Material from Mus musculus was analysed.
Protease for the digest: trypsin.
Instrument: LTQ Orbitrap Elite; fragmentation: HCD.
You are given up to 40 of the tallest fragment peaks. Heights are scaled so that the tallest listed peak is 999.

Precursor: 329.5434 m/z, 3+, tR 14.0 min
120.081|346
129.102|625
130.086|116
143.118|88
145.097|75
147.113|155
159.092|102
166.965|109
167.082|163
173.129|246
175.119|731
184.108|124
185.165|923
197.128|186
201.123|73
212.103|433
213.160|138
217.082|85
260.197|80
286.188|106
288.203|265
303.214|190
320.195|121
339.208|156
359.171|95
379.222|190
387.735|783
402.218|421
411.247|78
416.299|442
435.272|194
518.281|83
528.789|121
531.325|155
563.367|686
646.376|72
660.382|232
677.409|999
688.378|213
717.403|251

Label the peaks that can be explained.
120.081 → immonium F
175.119 → y1
184.108 → int. PN-CO
185.165 → a2
197.128 → int. VP
212.103 → int. PN
213.160 → b2
286.188 → y2-NH3
303.214 → y2
339.208 → y5²⁺
359.171 → int. PNF
379.222 → y6-NH3²⁺
387.735 → y6²⁺
416.299 → y3
563.367 → y4
660.382 → y5-NH3
677.409 → y5

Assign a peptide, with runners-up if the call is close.
IVPNFIKR
ID confidence: high

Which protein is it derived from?
LanC-like protein 2 (Lancl2, Q9JJK2), residues 69 to 76.

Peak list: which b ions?
b2.